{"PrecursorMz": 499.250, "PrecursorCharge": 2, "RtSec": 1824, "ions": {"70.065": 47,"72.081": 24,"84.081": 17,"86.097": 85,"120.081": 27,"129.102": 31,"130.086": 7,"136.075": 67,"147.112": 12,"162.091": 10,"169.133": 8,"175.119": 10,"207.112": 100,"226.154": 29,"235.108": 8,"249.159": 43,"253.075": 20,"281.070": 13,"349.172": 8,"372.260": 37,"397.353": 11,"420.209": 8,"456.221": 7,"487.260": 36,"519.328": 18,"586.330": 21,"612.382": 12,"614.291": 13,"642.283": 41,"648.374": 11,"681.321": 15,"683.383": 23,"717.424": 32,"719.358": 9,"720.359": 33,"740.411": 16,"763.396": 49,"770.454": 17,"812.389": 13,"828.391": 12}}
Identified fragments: 147.112 = y1, 372.260 = y3, 519.328 = y4, 648.374 = y5, 763.396 = y6, 235.108 = b2, 129.102 = y1-H2O, 130.086 = y1-NH3, 207.112 = a2, 70.065 = immonium P, 84.081 = immonium K-NH3, 120.081 = immonium F
ID: SFDEFPKK, strong
Backbone bonds with an ion: 5 of 7 | From protein: Alpha-1,4 glucan phosphorylase (A0A3Q0KNL7) | Species: Schistosoma mansoni | Residues the ladder does not order: S1-F2, P6-K7
Probably co-isolated: SRPDGELGPVQSPR/3 at m/z 498.93, with 175.119 = y1, 456.221 = b4, 487.260 = y4, 586.330 = y5, 642.283 = b6, 683.383 = y6, 812.389 = b8

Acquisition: Sampled organism(s): Schistosoma mansoni. Dissected worm fragments were sonicated, denatured with RapiGest, reduced, alkylated and trypsin-digested; 700 ng of peptides per run were separated over a 90 min gradient on a Q Exactive HF in positive mode with Top16 DDA. The sample: material: esophageal fragment of adult worm; time: adult, 45 days after mouse infection. The digesting enzyme was trypsin. Instrument used: Q Exactive HF.